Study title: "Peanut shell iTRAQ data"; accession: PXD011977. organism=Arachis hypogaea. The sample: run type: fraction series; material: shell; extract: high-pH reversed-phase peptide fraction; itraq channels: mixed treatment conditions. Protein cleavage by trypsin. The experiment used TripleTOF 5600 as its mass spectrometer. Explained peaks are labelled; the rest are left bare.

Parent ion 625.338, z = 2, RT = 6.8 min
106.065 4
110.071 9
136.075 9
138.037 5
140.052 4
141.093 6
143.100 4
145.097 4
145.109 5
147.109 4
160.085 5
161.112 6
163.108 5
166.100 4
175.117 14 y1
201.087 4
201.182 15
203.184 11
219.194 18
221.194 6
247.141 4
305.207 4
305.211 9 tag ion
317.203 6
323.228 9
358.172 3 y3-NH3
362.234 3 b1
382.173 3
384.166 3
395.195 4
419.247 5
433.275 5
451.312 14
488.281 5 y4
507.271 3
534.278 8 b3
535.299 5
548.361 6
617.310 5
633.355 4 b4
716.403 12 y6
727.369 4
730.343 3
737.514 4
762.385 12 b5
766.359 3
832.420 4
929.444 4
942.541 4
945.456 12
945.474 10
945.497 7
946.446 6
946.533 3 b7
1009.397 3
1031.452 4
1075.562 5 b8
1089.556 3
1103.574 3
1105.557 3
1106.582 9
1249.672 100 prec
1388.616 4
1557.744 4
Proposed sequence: (itraq8)-GGDVEIAER [good]
Calculated mass: 1248.6617 Da | Bonds covered: 6 of 8 | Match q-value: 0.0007 | Order taken from the database: G2-D3, I6-A7